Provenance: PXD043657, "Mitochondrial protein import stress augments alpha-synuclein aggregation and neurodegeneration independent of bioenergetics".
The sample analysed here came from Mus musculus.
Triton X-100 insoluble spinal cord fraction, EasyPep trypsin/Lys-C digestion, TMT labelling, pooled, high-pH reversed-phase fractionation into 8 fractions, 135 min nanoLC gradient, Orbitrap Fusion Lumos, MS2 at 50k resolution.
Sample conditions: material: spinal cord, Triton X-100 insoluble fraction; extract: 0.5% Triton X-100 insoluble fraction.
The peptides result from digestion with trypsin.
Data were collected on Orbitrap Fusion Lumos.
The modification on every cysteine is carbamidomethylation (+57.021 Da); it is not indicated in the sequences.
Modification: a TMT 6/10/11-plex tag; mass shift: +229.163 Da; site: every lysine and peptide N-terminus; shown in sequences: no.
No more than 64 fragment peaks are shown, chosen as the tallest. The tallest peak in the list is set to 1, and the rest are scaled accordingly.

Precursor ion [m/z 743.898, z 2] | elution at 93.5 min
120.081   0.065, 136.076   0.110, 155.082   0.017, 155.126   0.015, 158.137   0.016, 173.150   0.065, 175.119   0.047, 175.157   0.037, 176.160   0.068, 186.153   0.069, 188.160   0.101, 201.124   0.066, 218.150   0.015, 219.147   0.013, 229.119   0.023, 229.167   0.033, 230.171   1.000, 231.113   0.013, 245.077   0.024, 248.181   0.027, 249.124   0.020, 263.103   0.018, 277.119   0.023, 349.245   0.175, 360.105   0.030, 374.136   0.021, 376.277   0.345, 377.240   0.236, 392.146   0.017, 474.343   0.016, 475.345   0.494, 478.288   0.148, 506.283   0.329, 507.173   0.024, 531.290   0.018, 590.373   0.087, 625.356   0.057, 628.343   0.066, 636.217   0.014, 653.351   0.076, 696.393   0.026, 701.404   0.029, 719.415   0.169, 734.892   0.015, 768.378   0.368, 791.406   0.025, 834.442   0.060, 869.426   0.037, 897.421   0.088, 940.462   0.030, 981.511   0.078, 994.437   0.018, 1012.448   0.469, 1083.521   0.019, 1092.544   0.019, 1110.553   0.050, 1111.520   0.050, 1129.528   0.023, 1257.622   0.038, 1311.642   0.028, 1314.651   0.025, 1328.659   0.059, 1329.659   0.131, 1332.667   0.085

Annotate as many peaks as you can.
[(120.081, "imm F"), (230.171, "whole tag"), (245.077, "internal DE"), (249.124, "internal EF-CO"), (263.103, "internal FD"), (277.119, "internal EF"), (349.245, "a1"), (360.105, "internal DED"), (374.136, "internal EFD-H2O"), (376.277, "y1"), (377.240, "b1"), (392.146, "internal EFD"), (475.345, "y2"), (478.288, "a2"), (506.283, "b2"), (507.173, "internal FDED"), (590.373, "y3"), (625.356, "a3"), (653.351, "b3"), (701.404, "y4-H2O"), (719.415, "y4"), (734.892, "prec-H2O++"), (768.378, "b4"), (834.442, "y5"), (869.426, "a5"), (897.421, "b5"), (981.511, "y6"), (994.437, "b6-H2O"), (1012.448, "b6"), (1083.521, "a7"), (1092.544, "y7-H2O"), (1110.553, "y7"), (1111.520, "b7")]

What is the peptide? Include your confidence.
FEFDEDVK
Confidence: 99%

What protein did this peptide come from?
Ubiquitin carboxyl-terminal hydrolase 5 (Usp5, P56399), residues 114 to 121.

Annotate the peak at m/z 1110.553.
The ion observed at m/z 1110.553 is y7. It represents the last 7 residues (EFDEDVK), charge 1+.

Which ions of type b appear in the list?
b1, b2, b3, b4, b5, b6 and b7.